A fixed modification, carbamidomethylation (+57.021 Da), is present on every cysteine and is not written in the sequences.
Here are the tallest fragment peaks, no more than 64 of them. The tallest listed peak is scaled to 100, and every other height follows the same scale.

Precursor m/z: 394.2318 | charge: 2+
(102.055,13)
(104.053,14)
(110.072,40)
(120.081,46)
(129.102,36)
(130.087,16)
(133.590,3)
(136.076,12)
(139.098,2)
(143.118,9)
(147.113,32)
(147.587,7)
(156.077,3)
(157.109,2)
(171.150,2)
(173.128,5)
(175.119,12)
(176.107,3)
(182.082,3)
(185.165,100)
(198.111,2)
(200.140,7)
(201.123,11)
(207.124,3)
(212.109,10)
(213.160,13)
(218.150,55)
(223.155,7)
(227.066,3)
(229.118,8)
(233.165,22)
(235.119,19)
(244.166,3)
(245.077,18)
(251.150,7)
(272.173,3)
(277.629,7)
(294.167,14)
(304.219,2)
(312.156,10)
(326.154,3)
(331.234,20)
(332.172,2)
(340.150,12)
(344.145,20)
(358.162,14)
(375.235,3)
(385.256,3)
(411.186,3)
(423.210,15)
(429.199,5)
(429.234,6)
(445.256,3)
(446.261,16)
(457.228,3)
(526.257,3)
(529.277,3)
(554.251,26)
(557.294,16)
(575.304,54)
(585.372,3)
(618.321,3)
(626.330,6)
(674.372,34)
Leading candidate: LVEDIAK [confident]
Modified residues: none | Elemental formula: C35H62N8O12 | Monoisotopic mass: 786.4487 Da | Share of listed intensity explained: 60% | Precursor neutral mass: 786.449 Da | Peptide ends: one end was not made by the enzyme
Peak labels: E immonium 102.055, y1-H2O 129.102, y1-NH3 130.087, y1 147.113, a2 185.165, y2-H2O 200.140, y2-NH3 201.123, b2 213.160, y2 218.150, int ED-H2O 227.066, int VE 229.118, int ED 245.077, y3 331.234, int EDI-H2O 340.150, int VED 344.145, int EDI 358.162, int EDIA 429.199, y4-NH3 429.234, y4 446.261, b4 457.228, y5-H2O 557.294, y5 575.304, y6 674.372

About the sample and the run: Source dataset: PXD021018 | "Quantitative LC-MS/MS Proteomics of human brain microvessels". The sample derives from Homo sapiens. Label-free quantitative proteomics of microvessels isolated from human brain samples to measure drug-metabolizing enzymes, transporters and other proteins for use in physiologically based pharmacokinetic models. The samples are individual donor brains. Sample conditions: material: brain microvessels; extract: tryptic peptides (FASP). Protein digestion was performed with trypsin. MS/MS on Q Exactive HF, fragmentation by HCD.